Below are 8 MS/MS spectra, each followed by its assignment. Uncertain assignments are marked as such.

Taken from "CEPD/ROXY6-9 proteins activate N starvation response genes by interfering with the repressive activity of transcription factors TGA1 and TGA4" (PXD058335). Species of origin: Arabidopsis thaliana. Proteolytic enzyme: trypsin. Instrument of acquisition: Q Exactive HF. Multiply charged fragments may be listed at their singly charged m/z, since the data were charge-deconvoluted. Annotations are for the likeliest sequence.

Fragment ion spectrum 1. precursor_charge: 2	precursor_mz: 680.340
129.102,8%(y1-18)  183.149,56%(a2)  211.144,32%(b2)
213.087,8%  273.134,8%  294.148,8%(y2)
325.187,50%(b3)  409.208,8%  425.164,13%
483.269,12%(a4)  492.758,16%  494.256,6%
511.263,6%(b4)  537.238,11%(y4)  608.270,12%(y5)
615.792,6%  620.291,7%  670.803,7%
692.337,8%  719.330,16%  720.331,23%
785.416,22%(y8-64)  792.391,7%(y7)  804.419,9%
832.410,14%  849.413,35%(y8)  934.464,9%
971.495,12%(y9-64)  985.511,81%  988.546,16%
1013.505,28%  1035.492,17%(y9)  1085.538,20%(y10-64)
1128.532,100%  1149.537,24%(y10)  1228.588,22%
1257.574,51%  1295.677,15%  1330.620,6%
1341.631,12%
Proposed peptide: PLNWGLAADQM[Oxidation]K 99%
Calculated monoisotopic mass: 1358.6653 Da | Bond coverage: 7 of 11 | Precursor neutral mass: 1358.665 Da

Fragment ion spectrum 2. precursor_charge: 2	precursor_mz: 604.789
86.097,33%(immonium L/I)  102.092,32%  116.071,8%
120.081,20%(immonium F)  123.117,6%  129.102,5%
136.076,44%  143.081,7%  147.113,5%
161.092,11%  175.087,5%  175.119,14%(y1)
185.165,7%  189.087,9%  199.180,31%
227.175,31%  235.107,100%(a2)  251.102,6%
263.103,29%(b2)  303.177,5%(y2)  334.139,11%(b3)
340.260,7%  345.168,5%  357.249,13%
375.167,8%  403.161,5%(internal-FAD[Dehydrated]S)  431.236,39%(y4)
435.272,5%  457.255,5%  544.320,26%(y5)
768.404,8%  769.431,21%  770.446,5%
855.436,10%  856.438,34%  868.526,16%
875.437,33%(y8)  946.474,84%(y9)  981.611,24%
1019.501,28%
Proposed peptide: DFAD[Dehydrated]SFLGAQR 75%; else DFADS[Dehydrated]FLGAQR 10%
Precursor neutral mass: 1207.563 Da

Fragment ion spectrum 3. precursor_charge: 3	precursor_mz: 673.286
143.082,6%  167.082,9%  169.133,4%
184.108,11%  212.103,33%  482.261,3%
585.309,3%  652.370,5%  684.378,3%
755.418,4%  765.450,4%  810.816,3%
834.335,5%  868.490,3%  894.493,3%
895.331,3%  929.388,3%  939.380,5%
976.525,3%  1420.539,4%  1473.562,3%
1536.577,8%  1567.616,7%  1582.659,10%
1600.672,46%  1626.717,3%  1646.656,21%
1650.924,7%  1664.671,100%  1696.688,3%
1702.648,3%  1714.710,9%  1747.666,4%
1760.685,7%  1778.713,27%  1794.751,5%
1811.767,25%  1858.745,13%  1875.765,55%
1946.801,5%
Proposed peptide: no reliable match
Precursor neutral mass: 2016.836 Da

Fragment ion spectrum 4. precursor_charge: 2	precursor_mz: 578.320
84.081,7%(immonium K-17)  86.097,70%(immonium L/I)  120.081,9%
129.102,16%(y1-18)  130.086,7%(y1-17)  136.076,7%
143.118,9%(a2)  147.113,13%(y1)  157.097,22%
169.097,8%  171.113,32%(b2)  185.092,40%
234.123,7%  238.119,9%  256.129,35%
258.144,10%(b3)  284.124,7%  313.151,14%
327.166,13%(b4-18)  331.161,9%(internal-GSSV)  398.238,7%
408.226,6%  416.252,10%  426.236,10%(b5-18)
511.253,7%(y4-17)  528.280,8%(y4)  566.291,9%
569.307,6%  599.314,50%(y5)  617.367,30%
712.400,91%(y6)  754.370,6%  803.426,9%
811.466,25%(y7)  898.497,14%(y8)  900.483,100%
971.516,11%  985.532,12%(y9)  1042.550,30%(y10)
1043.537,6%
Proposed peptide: IGSSVIAH[Oxidation]EVK 70%
Precursor neutral mass: 1154.625 Da

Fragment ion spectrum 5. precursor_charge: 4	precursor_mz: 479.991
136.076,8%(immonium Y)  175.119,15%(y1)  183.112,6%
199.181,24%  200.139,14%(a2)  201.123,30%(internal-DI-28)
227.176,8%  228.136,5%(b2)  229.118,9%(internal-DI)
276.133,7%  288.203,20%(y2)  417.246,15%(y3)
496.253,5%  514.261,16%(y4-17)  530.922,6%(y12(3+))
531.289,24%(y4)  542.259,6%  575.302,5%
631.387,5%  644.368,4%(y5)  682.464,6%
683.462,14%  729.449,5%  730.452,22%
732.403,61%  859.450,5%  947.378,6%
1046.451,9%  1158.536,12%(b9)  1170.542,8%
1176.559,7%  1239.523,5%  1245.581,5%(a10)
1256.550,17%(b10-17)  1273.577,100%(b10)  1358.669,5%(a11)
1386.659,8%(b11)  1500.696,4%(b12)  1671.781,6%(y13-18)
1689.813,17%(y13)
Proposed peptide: NLVYKEPLYDINELR, carrying a calcium ion in place of two protons (+37.947 Da) at an undetermined site 90%
Precursor neutral mass: 1915.935 Da

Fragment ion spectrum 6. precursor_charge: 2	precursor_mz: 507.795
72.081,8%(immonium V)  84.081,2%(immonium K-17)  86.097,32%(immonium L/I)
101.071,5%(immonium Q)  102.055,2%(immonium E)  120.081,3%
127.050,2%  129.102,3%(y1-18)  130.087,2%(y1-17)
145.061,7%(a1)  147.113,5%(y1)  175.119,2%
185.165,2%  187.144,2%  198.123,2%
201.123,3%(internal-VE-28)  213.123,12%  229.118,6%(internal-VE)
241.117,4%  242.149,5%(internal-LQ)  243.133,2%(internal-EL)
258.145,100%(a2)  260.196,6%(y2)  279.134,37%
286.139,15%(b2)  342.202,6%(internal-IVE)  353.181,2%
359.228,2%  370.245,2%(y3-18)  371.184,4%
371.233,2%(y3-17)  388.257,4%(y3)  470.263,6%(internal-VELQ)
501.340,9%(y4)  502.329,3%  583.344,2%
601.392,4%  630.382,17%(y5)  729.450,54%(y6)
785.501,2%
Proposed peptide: [Carbamidomethyl]-DIVELQLK 40%; else D[Carbamidomethyl]IVELQLK 30%
Precursor neutral mass: 1013.575 Da

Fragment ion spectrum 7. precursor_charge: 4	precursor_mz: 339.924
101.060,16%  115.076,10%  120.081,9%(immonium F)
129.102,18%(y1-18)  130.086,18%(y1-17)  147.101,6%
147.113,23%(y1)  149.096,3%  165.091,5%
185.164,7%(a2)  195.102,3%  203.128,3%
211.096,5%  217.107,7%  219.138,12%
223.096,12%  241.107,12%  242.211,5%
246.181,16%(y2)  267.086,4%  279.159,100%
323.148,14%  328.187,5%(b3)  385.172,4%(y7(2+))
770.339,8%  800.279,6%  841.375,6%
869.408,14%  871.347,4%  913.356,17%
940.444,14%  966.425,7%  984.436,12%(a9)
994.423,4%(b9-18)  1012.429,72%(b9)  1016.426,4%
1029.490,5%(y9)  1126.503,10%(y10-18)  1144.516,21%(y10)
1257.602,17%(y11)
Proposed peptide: VIDLFSSPDVVK + a calcium ion in place of two protons (+37.947 Da) (site open) 90%
Precursor neutral mass: 1355.667 Da

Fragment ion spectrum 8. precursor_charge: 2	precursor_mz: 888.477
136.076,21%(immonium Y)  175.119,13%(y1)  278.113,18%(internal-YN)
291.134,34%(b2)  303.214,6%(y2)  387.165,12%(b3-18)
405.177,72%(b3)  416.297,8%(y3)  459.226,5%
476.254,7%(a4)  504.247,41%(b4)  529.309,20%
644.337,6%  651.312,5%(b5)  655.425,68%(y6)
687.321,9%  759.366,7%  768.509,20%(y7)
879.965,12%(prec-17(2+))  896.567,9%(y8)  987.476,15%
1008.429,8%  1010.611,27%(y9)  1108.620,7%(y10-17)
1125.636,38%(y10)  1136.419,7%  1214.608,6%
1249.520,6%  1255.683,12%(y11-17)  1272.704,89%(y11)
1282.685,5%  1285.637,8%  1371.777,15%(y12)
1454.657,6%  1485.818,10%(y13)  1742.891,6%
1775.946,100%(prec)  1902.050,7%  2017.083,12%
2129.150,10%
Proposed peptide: [Formyl]-VYNVFDNQLPAALKR 90%
Calculated monoisotopic mass: 1774.9366 Da | Bond coverage: 11 of 14 | Precursor neutral mass: 1774.939 Da